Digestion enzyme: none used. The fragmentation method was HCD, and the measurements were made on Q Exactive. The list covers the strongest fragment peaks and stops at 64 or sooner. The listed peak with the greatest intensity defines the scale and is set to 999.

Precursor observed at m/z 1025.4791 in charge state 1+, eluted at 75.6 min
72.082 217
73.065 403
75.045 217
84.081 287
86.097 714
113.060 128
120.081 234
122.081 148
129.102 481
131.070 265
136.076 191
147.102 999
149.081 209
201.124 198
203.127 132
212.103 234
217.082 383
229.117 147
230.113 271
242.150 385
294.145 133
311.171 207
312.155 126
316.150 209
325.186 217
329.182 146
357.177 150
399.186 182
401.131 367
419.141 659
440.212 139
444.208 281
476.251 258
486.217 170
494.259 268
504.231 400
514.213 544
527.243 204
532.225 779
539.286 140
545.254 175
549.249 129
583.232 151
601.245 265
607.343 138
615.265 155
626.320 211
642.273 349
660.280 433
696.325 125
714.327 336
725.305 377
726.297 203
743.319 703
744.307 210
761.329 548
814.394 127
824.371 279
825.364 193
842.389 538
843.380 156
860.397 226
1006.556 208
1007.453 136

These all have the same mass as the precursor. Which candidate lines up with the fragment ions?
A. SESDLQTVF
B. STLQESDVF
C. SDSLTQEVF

It is A, SESDLQTVF.

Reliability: near certain
What each peak is:
| m/z | ion |
|---|---|
| 532.225 | b5 |
| 86.097 | Imm-L/I |
| 743.319 | b7-H2O |
| 419.141 | b4 |
| 761.329 | b7 |
| 514.213 | b5-H2O |
| 842.389 | b8-H2O |
| 660.280 | b6 |
| 504.231 | a5 |
| 242.150 | int(LQ) |
| 217.082 | b2 |
| 401.131 | b4-H2O |
| 642.273 | b6-H2O |
| 444.208 | int(SDLQ) |
| 230.113 | int(QT) |
| 494.259 | y4 |
| 476.251 | y4-H2O |
| 120.081 | Imm-F |
| 212.103 | int(QT-H2O) |
| 860.397 | b8 |
| 72.082 | Imm-V |
| 744.307 | b7-NH3 |
| 316.150 | int(SDL) |
| 311.171 | int(QTV-H2O) |
| 201.124 | int(TV) |
| 357.177 | int(DLQ) |
| 229.117 | int(DL) |
| 329.182 | int(QTV) |
| 607.343 | y5 |